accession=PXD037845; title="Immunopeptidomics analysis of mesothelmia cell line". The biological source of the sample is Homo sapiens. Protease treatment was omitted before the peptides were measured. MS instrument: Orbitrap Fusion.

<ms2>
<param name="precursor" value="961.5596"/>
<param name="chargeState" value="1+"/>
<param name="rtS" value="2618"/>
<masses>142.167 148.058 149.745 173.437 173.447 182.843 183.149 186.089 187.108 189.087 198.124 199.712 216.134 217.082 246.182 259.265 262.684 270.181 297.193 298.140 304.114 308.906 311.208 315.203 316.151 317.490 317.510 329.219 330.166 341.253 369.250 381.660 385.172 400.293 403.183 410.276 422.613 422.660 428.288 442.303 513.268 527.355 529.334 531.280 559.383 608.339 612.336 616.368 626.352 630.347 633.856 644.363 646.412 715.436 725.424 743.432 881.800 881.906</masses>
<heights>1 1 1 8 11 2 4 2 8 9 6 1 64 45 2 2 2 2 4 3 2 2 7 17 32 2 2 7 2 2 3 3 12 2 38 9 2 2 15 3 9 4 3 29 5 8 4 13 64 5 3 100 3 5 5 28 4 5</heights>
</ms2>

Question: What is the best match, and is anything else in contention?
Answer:
1. SEVSKIVTV	high, 99%

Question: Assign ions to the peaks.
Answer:
mz,ion
559.383,y5
646.412,y6
217.082,b2
316.151,b3
403.183,b4
531.280,b5
644.363,b6
743.432,b7
385.172,b4-H2O
513.268,b5-H2O
626.352,b6-H2O
725.424,b7-H2O
189.087,a2
616.368,a6
715.436,a7
187.108,int. VS
198.124,int. SK-H2O
216.134,int. SK
297.193,int. VSK-H2O
311.208,int. SKI-H2O
315.203,int. VSK
329.219,int. SKI
341.253,int. KIV
428.288,int. VSKI
442.303,int. KIVT